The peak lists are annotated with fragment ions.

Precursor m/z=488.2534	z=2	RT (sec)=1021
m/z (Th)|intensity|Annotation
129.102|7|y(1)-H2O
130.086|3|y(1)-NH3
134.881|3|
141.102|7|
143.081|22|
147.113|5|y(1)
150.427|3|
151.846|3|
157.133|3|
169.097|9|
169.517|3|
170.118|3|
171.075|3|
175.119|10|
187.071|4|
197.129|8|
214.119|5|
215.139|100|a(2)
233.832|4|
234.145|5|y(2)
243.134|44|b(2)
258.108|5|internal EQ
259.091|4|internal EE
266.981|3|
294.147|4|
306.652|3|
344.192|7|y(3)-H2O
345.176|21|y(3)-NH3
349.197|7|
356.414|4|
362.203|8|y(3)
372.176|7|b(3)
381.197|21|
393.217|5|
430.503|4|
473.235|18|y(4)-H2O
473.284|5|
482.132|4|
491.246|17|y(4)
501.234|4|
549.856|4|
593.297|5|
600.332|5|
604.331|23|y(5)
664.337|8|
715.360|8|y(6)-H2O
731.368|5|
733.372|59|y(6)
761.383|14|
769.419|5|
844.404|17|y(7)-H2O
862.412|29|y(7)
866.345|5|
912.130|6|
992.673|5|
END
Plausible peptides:
- LEEIEQSK [almost certain]
Molecular formula: C41H70N10O17
Theoretical neutral mass: 974.4920 Da
Intensity explained: 64%
Bonds covered: 7 of 7
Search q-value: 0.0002
Protein's organism: Candidatus Thiodictyon
Observed mass: 974.492 Da

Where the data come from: The sample comes from Candidatus Thiodictyon syntrophicum str. Cad16. The sample: strain: Cad16T; genome: GCA_002813775.1; material: cells from in situ dialysis bag culture; medium: autotrophic Pfennig's medium II; setting: Lake Cadagno chemocline, in situ. Digest: trypsin. Note that the data were acquired on Q Exactive with HCD fragmentation.